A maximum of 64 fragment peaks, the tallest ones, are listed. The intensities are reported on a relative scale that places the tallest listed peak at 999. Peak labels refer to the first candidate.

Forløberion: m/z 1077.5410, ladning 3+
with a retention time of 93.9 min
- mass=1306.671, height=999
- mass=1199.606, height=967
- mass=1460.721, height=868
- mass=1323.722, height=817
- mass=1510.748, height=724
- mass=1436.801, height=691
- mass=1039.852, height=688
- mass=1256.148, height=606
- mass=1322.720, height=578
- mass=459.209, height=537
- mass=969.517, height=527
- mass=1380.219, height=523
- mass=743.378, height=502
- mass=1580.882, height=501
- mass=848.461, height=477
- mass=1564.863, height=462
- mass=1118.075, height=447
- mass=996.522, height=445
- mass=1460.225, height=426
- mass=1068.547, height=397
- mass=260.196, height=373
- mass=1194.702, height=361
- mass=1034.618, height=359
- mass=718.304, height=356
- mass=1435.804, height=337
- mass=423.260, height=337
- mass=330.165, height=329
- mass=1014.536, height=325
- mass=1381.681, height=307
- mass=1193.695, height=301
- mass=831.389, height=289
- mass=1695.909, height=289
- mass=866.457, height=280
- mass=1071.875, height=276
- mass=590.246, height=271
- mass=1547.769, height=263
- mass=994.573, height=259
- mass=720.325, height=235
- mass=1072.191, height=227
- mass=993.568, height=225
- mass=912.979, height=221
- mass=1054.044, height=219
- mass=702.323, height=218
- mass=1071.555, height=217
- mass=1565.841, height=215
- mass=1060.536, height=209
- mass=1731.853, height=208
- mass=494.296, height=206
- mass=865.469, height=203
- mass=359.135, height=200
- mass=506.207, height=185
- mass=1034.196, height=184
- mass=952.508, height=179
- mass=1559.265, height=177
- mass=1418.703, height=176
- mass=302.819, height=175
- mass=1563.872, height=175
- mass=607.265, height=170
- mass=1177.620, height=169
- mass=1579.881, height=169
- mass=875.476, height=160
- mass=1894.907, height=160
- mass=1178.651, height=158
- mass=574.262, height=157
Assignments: 1034.618 [y8] | 996.522 [y16²⁺] | 1054.044 [y17²⁺ +D] | 1118.075 [y18²⁺ +Q] | 1199.606 [y19²⁺ +Y] | 1256.148 [y20²⁺ +L] | 1306.671 [y21²⁺ +T] | 1380.219 [y22²⁺ +F] | 1460.225 [y23²⁺ +C(cam)] | 1510.748 [y24²⁺ +T] | 1559.265 [y25²⁺ +P] | 1039.852 [y25³⁺] | 866.457 [y14-H2O²⁺] | 1071.875 [p-NH3³⁺] | 459.209 [internal DEIT] | 506.207 [internal PTC(cam)F] | 1460.721 [y23²⁺+i]
ID: IPTC(cam)FTLYQDEITEREAEPYYLLLPR
How sure: 0.90
Mods: carbamidomethylation on C4; Precursor error: +0.2 ppm; Order not shown by the fragments: E11-E18, P19-R26

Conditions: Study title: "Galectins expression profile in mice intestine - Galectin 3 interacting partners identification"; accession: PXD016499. Sample origin: Mus musculus. Experimental condition: strain: C57BL/6; material: jejunum enterocytes. Protein cleavage by trypsin. Peptides were fragmented with HCD.